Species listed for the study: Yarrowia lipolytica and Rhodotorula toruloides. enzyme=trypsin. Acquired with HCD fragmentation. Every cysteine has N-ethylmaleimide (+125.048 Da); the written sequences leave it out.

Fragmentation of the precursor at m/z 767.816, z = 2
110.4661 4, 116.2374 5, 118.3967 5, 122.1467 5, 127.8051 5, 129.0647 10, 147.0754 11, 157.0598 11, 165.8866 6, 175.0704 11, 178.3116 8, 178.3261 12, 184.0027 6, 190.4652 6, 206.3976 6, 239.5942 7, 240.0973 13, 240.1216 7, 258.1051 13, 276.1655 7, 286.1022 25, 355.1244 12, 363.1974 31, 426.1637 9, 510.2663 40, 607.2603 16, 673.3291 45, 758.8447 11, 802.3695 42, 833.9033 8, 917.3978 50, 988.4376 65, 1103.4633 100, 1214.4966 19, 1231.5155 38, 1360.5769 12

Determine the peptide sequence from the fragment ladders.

The neutral mass calculated from the precursor m/z 767.816 and charge 2+ is 1533.617 Da.

y series | from C-terminus | start H2O + H+ (19.018):
y2 276.1655: +257.1477 = possibly E + K, or R + T
y3 363.1974: +87.0319 = S
y4 510.2663: +147.0689 = F
y5 673.3291: +163.0628 = Y
y6 802.3695: +129.0404 = E
y7 917.3978: +115.0283 = D
y8 988.4376: +71.0398 = A
y9 1103.4633: +115.0257 = D
y10 1231.5155: +128.0522 = Q
y11 1360.5769: +129.0614 = E
From the last y ion up to MH+: 174.05 = tentatively S + S

Combined: <174.05>EQDADEYFS<257.1477>. These steps give only the mass of each gap.

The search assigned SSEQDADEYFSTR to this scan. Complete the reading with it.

174.05 = SS (calculated 174.064)
257.1477 = TR (calculated 257.149)
Whole peptide: calculated 1533.622 Da, measured 1533.617.

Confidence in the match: 0.99
Ions assigned: y9 (1103.4633) | y8 (988.4376) | y7 (917.3978) | y5 (673.3291) | y6 (802.3695) | y4 (510.2663) | y10 (1231.5155) | y3 (363.1974) | b3-18 (286.1022) | y10-17 (1214.4966) | y10-18^2 (607.2603) | y11 (1360.5769) | b2 (175.0704) | a2 (147.0754) | b2-18 (157.0598) | y2 (276.1655)